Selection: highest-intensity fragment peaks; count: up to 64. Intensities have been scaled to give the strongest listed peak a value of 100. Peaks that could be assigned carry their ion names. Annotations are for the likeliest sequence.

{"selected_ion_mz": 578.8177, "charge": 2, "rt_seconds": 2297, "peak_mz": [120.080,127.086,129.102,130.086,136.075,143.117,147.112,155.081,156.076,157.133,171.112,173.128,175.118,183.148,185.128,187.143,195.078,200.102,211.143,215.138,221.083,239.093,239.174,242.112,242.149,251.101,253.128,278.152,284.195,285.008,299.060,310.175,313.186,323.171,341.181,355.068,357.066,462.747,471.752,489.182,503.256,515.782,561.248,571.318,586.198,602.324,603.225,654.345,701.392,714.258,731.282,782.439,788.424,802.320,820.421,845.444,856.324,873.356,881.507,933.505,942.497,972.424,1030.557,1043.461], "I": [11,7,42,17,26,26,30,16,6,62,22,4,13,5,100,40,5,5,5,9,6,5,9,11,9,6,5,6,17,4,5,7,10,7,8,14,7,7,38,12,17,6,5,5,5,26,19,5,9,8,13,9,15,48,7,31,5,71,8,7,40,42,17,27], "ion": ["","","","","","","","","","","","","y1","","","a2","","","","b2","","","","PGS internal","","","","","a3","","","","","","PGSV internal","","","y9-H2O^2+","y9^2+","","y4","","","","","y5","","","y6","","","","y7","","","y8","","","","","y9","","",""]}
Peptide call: TIPGSVVAQER - 99%
Mods: none | Molecular formula: C49H85N15O17 | Precursor error: -3.4 ppm | Share of listed intensity explained: 26% | Backbone bonds with an ion: 7 of 10 | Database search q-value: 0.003 | Protein's organism: Mus musculus | Measured neutral mass: 1155.621 Da | Peptide ends: one end was not made by the enzyme | Stretches of unproven order: T1-I2, A8-E10

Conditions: The material is from Mus musculus. Recorded for this sample: strain: C57BL/6J; material: quadriceps muscle; extract: multiplexed kinase inhibitor bead enrichment. Digested with trypsin. Note that the data were acquired on Q Exactive HF with HCD fragmentation.